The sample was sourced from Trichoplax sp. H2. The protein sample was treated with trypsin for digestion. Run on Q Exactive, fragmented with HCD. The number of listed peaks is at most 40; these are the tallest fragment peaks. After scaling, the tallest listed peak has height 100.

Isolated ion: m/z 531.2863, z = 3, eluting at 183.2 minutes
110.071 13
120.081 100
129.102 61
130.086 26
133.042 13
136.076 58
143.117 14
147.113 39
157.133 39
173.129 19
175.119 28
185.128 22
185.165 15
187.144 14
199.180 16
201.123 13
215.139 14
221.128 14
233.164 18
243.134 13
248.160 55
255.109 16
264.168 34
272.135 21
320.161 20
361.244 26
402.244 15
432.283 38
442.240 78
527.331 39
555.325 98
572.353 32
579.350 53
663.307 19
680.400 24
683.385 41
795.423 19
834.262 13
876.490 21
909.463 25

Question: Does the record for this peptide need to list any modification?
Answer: No reportable modification.

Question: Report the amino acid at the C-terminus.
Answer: The residue is lysine (K).

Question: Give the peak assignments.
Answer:
- 147.113: y1 +K
- 248.160: y2 +T
- 361.244: y3 +L
- 432.283: y4 +A
- 579.350: y5 +F
- 680.400: y6 +T
- 795.423: y7 +D
- 909.463: y8 +N
- 272.135: b2 +DR
- 442.240: b4 +LG
- 555.325: b5 +L
- 683.385: b6 +Q
- 129.102: y1-H2O
- 130.086: y1-NH3
- 255.109: b2-NH3
- 527.331: a5
- 157.133: internal-AL-CO
- 185.128: internal-AL
- 187.144: internal-LT-CO
- 215.139: internal-LT
- 320.161: internal-TFA
- 120.081: F immonium

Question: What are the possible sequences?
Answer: DRLGLQNDTFALTK, high

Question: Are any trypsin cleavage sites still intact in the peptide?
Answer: The chain stayed uncut after R2, which makes 1.